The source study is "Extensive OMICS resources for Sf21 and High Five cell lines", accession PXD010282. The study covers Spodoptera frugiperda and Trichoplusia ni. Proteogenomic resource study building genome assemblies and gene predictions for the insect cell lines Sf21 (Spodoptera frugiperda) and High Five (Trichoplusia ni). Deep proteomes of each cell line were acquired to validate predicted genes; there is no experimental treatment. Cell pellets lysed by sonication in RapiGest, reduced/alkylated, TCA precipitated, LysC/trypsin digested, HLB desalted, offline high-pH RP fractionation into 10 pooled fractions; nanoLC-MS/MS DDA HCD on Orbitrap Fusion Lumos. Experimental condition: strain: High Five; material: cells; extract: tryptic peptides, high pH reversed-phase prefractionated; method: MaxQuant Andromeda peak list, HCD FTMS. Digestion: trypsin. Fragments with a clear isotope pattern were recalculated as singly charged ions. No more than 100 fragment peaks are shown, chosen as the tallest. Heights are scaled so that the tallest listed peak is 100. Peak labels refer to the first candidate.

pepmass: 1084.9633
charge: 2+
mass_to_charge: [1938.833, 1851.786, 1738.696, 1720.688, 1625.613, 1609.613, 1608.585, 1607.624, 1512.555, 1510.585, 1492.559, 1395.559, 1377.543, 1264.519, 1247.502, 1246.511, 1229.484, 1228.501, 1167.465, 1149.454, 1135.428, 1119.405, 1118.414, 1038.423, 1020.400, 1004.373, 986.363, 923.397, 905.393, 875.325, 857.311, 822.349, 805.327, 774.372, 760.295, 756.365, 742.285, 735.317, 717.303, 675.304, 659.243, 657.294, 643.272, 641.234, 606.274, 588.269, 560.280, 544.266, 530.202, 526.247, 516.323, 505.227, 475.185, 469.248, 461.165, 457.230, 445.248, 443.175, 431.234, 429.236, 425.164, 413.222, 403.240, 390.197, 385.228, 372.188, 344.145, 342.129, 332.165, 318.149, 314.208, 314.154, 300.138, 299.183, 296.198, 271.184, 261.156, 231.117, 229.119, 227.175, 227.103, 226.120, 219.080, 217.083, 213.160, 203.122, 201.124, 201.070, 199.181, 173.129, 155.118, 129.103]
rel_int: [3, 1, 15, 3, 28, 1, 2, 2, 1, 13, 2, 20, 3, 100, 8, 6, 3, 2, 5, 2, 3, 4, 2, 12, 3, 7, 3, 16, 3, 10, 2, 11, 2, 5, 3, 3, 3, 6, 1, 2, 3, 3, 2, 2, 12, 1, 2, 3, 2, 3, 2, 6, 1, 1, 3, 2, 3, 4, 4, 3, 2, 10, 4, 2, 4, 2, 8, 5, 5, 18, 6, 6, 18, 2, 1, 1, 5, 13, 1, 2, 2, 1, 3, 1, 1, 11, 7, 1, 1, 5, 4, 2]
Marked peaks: y2 (261.156); y3 (390.197); y4 (505.227); y5 (606.274); y6 (735.317); y7 (822.349); y8 (923.397); y9 (1038.423); y10 (1167.465); y11 (1264.519); y12 (1395.559); y13 (1510.585); y14 (1625.613); y15 (1738.696); y16 (1851.786); b2 (231.117); b3 (318.149); b4 (431.234); b7 (774.372); y1-H2O (129.103); y3-H2O (372.188); y5-H2O (588.269); y6-H2O (717.303); y7-NH3 (805.327); y10-H2O (1149.454); y11-NH3 (1247.502); y12-H2O (1377.543); y14-NH3 (1608.585); y15-H2O (1720.688); b3-H2O (300.138); b4-H2O (413.222); b7-H2O (756.365); a2 (203.122); a4 (403.240); int(SL-CO) (173.129); int(LL-CO) (199.181); int(MS-H2O) (201.070); int(SL) (201.124); int(DT) (217.083); int(MS) (219.080); int(PE) (227.103); int(LL) (227.175); int(LD) (229.119); int(SLL-H2O) (296.198); int(MSL-H2O) (314.154); int(SLL) (314.208); int(MSL) (332.165); int(PED) (342.129); int(LDD) (344.145); int(SLLD) (429.236); int(PEDT) (443.175); int(MSLL) (445.248); int(LLDD) (457.230); int(LDDM) (475.185)
Putative peptide: VMSLLDDMPEDTSETDENK, almost certain
Modified residues: none
Mass error: -0.8 ppm
Intensity explained: 80%
Cleavages seen: 16 of 18
Protein: peptidylprolyl isomerase (LOC113493388, A0A7E5VFS7)
Measured neutral mass: 2167.912 Da